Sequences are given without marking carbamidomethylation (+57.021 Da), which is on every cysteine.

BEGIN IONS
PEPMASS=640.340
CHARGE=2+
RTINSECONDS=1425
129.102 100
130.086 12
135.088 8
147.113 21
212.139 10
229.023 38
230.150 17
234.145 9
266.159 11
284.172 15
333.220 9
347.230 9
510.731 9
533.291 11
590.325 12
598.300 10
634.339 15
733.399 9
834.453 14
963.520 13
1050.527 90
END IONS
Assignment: TKSETVTGELSK
Probability correct: 99%
Elemental formula: C53H94N14O22; Theoretical neutral mass: 1278.6667 Da; Explained intensity: 72%; Bonds covered: 8 of 11; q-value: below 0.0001; Protein: Ankyrin repeat and sterile alpha motif domain-containing protein 1B (ANKS1B, Q7Z6G8); Precursor neutral mass: 1278.665 Da
Peak assignments:
y1-H2O	129.102
y1-NH3	130.086
y1	147.113
b2-H2O	212.139
b2	230.150
y2	234.145
y3	347.230
y5	533.291
y6	634.339
y7	733.399
y8	834.453
y10	1050.527

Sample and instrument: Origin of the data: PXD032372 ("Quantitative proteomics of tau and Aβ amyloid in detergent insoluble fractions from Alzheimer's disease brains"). The sample analysed here came from Homo sapiens. The sample: material: frontal cortex; clinical group: Alzheimer's disease. Proteolysis was carried out with trypsin. Peptides were fragmented with HCD and the spectra were recorded on Orbitrap Eclipse.